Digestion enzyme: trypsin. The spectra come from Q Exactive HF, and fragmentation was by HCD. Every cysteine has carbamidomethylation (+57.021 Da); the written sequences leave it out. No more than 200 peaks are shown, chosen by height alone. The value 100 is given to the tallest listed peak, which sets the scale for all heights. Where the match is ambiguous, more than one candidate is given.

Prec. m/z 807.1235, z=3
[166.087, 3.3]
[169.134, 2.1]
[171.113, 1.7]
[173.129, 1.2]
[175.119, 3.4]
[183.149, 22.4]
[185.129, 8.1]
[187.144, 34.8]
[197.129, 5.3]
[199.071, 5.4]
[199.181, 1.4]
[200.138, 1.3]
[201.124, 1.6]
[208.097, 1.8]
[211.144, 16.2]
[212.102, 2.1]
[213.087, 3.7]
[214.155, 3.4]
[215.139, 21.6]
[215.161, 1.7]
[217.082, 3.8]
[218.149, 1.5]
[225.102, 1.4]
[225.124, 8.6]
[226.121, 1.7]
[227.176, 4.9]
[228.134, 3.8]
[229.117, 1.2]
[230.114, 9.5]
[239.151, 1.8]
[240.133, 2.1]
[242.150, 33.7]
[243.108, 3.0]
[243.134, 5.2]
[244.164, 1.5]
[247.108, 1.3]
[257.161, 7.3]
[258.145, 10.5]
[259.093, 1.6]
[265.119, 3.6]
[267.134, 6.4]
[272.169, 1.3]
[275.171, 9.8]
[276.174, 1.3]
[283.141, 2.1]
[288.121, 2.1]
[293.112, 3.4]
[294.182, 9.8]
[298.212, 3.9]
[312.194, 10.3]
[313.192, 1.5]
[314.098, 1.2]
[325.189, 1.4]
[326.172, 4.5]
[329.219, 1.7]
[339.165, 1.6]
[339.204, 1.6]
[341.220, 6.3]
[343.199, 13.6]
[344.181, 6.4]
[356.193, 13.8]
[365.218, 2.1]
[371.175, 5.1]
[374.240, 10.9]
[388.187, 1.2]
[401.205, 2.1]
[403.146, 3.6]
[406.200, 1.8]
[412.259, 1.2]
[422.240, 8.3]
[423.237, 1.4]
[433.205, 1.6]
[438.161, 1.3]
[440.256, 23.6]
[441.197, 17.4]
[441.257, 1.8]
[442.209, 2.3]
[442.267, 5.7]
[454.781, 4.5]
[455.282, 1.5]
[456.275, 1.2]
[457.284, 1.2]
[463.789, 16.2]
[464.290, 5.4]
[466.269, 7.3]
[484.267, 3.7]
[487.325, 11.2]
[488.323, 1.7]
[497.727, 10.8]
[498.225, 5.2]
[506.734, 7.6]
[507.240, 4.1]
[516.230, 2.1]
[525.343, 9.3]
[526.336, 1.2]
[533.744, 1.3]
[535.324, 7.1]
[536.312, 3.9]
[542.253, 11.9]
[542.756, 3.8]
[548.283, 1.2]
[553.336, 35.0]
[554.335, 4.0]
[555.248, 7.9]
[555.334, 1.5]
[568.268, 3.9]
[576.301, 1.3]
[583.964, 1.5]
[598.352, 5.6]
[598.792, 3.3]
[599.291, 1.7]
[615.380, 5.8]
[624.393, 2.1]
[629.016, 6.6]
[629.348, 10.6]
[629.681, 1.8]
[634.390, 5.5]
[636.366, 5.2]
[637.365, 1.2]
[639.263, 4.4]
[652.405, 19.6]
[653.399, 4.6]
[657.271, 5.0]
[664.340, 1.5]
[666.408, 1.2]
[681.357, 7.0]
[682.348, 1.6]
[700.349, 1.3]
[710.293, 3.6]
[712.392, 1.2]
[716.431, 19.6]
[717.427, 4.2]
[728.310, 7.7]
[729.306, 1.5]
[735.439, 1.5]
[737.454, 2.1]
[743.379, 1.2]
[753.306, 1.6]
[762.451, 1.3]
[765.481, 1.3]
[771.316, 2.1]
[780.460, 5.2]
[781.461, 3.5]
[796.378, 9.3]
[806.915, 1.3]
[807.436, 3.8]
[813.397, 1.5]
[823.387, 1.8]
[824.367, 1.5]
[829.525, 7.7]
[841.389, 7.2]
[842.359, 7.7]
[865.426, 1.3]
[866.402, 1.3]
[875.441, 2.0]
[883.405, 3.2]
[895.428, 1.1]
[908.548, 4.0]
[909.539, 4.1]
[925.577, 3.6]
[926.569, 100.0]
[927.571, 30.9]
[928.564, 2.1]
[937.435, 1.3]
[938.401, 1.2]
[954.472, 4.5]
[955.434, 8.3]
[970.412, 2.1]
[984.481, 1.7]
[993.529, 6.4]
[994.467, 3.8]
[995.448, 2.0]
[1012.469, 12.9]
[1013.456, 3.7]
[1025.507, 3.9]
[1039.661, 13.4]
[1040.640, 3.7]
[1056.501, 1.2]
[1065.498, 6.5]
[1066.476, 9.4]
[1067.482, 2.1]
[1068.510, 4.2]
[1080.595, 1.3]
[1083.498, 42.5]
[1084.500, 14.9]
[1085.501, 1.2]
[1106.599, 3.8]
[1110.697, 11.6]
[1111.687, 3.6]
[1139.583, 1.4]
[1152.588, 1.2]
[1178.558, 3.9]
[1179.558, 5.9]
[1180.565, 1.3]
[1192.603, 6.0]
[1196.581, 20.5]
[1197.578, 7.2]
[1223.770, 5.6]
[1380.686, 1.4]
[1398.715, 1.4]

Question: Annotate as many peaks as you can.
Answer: y2 at 275.171, y3 at 374.240, y4 at 487.325, y4++ at 244.164, y5 at 615.380, y6 at 716.431, y7 at 829.525, y8 at 926.569, y8++ at 463.789, y9 at 1039.661, y10 at 1110.697, y11 at 1223.770, b2 at 242.150, b3 at 356.193, b5 at 568.268, b6 at 681.357, b7 at 796.378, b8 at 883.405, b9 at 1012.469, b10 at 1083.498, b11 at 1196.581, b13 at 1380.686, y2-H2O at 257.161, y2-NH3 at 258.145, y5-NH3 at 598.352, y8-H2O at 908.548, y8-NH3 at 909.539, y8-H2O++ at 454.781, y20-H2O++ at 1080.595, b2-NH3 at 225.124, b3-NH3 at 339.165, b6-NH3 at 664.340, b8-NH3 at 866.402, b9-NH3 at 995.448, b10-H2O at 1065.498, b10-NH3 at 1066.476, b11-H2O at 1178.558, b11-NH3 at 1179.558, a2 at 214.155, internal LP-CO at 183.149, internal AL at 185.129, internal LT-CO at 187.144, internal LT-H2O at 197.129, internal SE-H2O at 199.071, internal LL-CO at 199.181, internal VQ-CO at 200.138, internal DL-CO at 201.124, internal LP at 211.144, internal NP at 212.102, internal PD at 213.087, internal LT at 215.139, internal SE at 217.082, internal LL at 227.176, internal VQ at 228.134, internal DL at 229.117, internal TQ at 230.114, internal QN at 243.108, internal SEA at 288.121, internal PLT-H2O at 294.182, internal ALL at 298.212, internal PLT at 312.194, internal LTQ-H2O at 325.189, internal PDL at 326.172, internal QLV at 341.220, internal LTQ at 343.199, internal SEAL at 401.205, internal DSEA at 403.146, internal PDLD at 441.197, internal TQLV at 442.267, internal PLTQL at 553.336, internal PLTQLV at 652.405, internal PDLDSE at 657.271, y2 isotope at 276.174, y8-H2O++ isotope at 455.282, y8++ isotope at 464.290, y4 isotope at 488.323, internal PLTQL isotope at 554.335, internal PLTQL 2nd isotope at 555.334, y8 isotope at 927.571, b10-NH3 isotope at 1067.482, b10 isotope at 1084.500, b10 2nd isotope at 1085.501, b11-NH3 isotope at 1180.565, b11 isotope at 1197.578

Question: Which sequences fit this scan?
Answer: LQNPDLDSEALLALPLTQLVQK, confident

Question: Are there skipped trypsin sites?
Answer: No.

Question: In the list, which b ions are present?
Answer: b2, b3, b5, b6, b7, b8, b9, b10, b11 and b13.

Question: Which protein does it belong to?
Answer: fatty acid amide hydrolase (FAAH, A0ABI8A8D0), residues 149 to 170.

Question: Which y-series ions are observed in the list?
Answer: y2, y3, y4, y5, y6, y7, y8, y9, y10 and y11.